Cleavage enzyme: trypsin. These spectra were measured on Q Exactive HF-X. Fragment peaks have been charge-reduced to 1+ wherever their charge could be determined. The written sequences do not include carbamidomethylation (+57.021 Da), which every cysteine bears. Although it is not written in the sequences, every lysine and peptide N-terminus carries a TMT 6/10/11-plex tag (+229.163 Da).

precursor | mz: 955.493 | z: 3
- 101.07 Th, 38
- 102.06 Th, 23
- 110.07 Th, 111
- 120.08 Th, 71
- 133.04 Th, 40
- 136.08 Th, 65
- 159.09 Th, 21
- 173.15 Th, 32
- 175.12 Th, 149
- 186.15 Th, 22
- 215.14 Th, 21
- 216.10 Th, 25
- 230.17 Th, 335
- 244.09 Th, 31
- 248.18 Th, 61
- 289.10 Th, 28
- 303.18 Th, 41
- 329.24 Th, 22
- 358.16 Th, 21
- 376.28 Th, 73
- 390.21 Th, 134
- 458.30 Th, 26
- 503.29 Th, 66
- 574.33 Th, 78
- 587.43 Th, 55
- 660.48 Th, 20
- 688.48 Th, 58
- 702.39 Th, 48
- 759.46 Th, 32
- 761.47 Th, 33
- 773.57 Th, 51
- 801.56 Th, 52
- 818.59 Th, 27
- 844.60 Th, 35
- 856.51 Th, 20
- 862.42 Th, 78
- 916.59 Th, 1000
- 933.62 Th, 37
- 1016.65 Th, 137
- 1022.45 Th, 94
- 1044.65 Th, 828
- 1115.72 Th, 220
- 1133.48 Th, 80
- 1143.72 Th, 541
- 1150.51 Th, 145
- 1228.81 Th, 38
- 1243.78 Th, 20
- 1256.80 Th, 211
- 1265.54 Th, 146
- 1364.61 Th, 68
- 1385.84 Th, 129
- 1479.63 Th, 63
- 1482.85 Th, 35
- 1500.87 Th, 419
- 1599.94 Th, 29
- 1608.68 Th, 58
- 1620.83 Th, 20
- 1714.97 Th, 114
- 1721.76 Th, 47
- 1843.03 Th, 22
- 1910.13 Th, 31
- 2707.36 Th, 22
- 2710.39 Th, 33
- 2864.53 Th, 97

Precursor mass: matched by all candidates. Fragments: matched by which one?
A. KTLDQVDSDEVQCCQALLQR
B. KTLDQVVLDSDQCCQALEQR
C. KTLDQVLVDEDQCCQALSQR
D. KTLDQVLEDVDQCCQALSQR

The answer is D.

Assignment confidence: near certain
Peak assignments: 101.07 -> immonium Q | 102.06 -> immonium E | 133.04 -> immonium C(cam) | 175.12 -> y1 | 215.14 -> int(TL) | 216.10 -> int(SQ) | 230.17 -> tag ion | 244.09 -> int(DQ) | 289.10 -> int(QC) | 303.18 -> y2 | 358.16 -> int(LED) | 390.21 -> y3 | 503.29 -> y4 | 574.33 -> y5 | 587.43 -> b1 | 660.48 -> a2 | 688.48 -> b2 | 702.39 -> y6 | 773.57 -> a3 | 801.56 -> b3 | 862.42 -> y7 | 916.59 -> b4 | 1016.65 -> a5 | 1022.45 -> y8 | 1044.65 -> b5 | 1115.72 -> a6 | 1133.48 -> y9-NH3 | 1143.72 -> b6 | 1150.51 -> y9 | 1228.81 -> a7 | 1256.80 -> b7 | 1265.54 -> y10 | 1364.61 -> y11 | 1385.84 -> b8 | 1479.63 -> y12 | 1482.85 -> b9-H2O | 1500.87 -> b9 | 1599.94 -> b10 | 1608.68 -> y13 | 1714.97 -> b11 | 1721.76 -> y14 | 1843.03 -> b12